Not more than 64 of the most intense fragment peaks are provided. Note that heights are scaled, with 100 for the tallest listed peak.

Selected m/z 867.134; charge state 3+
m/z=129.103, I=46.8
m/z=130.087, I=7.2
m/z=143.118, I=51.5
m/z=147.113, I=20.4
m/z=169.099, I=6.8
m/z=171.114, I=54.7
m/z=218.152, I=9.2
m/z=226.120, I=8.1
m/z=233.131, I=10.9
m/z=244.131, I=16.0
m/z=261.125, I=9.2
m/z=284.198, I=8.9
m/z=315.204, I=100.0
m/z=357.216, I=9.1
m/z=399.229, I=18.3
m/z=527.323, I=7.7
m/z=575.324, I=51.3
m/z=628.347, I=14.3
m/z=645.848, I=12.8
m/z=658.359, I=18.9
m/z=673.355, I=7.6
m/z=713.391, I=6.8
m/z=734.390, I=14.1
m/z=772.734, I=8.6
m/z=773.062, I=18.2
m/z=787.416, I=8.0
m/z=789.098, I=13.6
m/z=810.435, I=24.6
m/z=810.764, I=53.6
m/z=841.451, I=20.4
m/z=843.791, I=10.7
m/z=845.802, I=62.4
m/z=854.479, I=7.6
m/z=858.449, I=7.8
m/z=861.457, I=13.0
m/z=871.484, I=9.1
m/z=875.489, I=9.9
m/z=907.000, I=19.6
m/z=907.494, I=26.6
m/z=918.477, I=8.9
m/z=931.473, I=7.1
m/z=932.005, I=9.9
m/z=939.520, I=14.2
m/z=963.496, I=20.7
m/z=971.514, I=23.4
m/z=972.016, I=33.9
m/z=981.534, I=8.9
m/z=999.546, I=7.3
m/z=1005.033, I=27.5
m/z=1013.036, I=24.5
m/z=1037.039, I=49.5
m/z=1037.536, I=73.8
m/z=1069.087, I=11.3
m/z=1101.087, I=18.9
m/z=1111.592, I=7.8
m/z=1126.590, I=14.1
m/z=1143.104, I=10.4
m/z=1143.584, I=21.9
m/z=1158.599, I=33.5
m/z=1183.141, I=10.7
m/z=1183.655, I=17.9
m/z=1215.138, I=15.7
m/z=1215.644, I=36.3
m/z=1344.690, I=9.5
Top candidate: AVLDKMEAQLRPVETPM(ox)VPYPAK
Estimated probability: 99%
Chemical formula: C116H191N29O34S2
Monoisotopic mass: 2598.3550 Da
Explained intensity: 87%
Bonds covered: 14 of 22
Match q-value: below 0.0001
Protein match: Uncharacterized protein (DEACI_1604, A0A8S0WXG5)
Location: 2-24
Order not shown by the fragments: A1-V2, Q9-R11, P12-T15, P16-M17, P19-Y20
Peaks accounted for: {"147.113": "y1", "218.152": "y2", "315.204": "y3", "575.324": "y5", "918.477": "y8", "1344.690": "y12", "871.484": "y15^2", "907.000": "y16^2", "971.514": "y17^2", "1037.039": "y18^2", "1101.087": "y19^2", "1158.599": "y20^2", "772.734": "y20^3", "1215.138": "y21^2", "810.435": "y21^3", "171.114": "b2", "284.198": "b3", "399.229": "b4", "527.323": "b5", "658.359": "b6", "787.416": "b7", "858.449": "b8", "628.347": "b11^2", "841.451": "b15^2", "963.496": "b17^2", "1013.036": "b18^2", "1143.104": "b20^2", "129.103": "y1-H2O", "130.087": "y1-NH3", "854.479": "y8-CH4SO", "939.520": "y17-CH4SO^2", "1005.033": "y18-CH4SO^2", "1069.087": "y19-CH4SO^2", "1183.141": "y21-CH4SO^2", "143.118": "a2", "845.802": "prec-CH4SO^3", "861.457": "prec-NH3^3", "169.099": "int PA", "233.131": "int PY-CO", "244.131": "int DK", "261.125": "int PY", "357.216": "int LDK", "773.062": "y20^3 iso1", "810.764": "y21^3 iso1", "907.494": "y16^2 iso1", "972.016": "y17^2 iso1", "1037.536": "y18^2 iso1", "1215.644": "y21^2 iso1"}

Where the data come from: The sample derives from Acididesulfobacillus acetoxydans. Conditions of this sample: strain: DSM 29876; material: cells; medium: anoxic basal medium with glycerol and yeast extract; time: mid-exponential phase; treatment: nitrate as electron acceptor (20 mM nitrate). Enzymatic digestion was performed using trypsin. Measured on Orbitrap Exploris 480 (HCD).